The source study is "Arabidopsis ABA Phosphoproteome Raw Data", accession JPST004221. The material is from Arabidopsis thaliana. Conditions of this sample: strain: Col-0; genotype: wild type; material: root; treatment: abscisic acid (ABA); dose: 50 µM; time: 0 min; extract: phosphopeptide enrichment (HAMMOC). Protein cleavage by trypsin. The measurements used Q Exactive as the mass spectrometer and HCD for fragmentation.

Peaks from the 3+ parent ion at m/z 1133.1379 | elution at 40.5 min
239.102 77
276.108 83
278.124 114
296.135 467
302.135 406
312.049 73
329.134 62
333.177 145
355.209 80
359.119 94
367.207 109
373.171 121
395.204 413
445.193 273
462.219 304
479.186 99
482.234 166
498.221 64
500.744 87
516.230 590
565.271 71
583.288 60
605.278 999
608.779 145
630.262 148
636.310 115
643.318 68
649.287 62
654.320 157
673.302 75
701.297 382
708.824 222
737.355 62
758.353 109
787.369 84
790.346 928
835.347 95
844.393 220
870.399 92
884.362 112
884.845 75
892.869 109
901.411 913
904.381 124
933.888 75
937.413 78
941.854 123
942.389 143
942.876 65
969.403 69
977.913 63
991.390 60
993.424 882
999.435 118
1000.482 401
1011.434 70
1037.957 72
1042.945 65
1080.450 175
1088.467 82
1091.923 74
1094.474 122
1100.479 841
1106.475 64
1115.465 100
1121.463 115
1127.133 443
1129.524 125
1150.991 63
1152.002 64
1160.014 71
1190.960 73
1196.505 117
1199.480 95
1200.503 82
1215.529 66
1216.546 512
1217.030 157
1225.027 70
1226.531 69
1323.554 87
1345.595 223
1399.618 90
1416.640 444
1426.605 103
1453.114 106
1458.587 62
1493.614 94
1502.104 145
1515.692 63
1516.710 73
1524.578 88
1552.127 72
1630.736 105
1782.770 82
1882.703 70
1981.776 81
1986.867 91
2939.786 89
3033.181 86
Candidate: ASHVSTATDEGS(ph)TAENEDVAESEVGGGSSSNHAK
Confidence: 0.75
Could also be: ASHVSTATDEGST(ph)AENEDVAESEVGGGSSSNHAK (0.20)
Observed mass: 3396.392 Da
Identified fragments (top candidate): 901.411 y10, 993.424 y20-NH3 2+, 1100.479 precursor-H3PO4 3+, 1216.546 y13, 296.135 b3, 1416.640 y15, 1127.133 precursor-H2O 3+, 395.204 b4, 302.135 int TAE, 1000.482 y11, 445.193 int ESEV, 1345.595 y14, 708.824 y15 2+, 844.393 y9, 1080.450 y32 3+, 482.234 b5, 654.320 b7, 1502.104 y30 2+, 608.779 y13 2+, 942.389 b19-H3PO4 2+, 1129.524 y12, 941.854 b18 2+, 373.171 int SEVG, 999.435 b10, 636.310 b7-H2O, 278.124 b3-H2O, 892.869 b18-H3PO4 2+, 367.207 a4, 758.353 y16 2+, 1453.114 y30-H3PO4 2+, 1630.736 y17, 1426.605 b15-H3PO4, 1199.480 b23 2+, 835.347 b17-H3PO4 2+, 359.119 int NED, 870.399 b9, 1399.618 y15-NH3, 1524.578 b15, 1323.554 y27-H3PO4 2+, 500.744 y11 2+, 787.369 y8, 1981.776 b19, 355.209 y3, 937.413 y19 2+, 673.302 y14 2+, 1190.960 b23-NH3 2+, 565.271 y12 2+, 1882.703 b18, 1226.531 b13-H3PO4, 643.318 y6, 1215.529 y25-H3PO4 2+, 977.913 b20-H3PO4 2+, 1150.991 y24-H3PO4 2+, 1515.692 y16, 737.355 b8-H2O, 1458.587 y29 2+, 649.287 b14-H3PO4 2+, 991.390 b19 2+, 583.288 b6